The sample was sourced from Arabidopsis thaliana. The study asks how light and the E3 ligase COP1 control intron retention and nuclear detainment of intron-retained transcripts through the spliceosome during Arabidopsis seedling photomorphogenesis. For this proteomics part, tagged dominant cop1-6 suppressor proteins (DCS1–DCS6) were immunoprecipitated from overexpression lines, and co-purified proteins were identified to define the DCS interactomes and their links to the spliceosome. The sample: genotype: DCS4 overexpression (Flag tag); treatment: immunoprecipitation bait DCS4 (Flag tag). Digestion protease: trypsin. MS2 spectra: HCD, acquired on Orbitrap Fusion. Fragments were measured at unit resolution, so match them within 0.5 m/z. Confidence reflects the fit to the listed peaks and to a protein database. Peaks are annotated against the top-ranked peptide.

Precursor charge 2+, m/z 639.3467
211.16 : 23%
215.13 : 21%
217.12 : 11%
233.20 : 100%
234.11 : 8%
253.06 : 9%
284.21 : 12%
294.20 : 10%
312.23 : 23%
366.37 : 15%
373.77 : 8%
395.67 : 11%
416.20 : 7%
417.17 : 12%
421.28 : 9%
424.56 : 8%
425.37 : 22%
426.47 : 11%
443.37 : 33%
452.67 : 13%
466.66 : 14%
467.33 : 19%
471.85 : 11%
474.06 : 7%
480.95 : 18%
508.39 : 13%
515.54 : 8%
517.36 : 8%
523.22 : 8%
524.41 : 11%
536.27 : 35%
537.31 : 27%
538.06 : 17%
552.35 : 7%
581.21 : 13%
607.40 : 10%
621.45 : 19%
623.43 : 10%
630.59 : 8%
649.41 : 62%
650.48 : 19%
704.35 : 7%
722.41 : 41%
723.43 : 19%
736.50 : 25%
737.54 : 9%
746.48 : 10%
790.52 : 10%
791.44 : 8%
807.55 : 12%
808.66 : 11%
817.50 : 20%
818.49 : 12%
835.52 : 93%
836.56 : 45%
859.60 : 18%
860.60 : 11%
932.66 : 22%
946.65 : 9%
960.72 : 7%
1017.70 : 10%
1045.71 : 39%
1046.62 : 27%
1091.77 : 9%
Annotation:
y_2 +TL: 233.20
y_4 +PL: 443.37
y_9: 1091.77
b_3 +VSP: 284.21
b_5 +WH: 607.40
b_6 +D: 722.41
b_7 +I: 835.52
b_8 +P: 932.66
b_9 +L: 1045.71
y_4-H2O: 425.37
y_7-H2O: 790.52
b_6-H2O: 704.35
b_7-H2O: 817.50
a_7: 807.55
p-H2O^2: 630.59
b_6 isotope: 723.43
b_7-H2O isotope: 818.49
b_7 isotope: 836.56
b_9 isotope: 1046.62
Ranked matches:
* VSPWHDIPLTL 99%
Modifications: none | Elemental formula: C61H92N14O16 | Monoisotopic mass: 1276.6816 Da | Explained intensity: 46% | Precursor neutral mass: 1276.679 Da | Specificity: one end was not made by the enzyme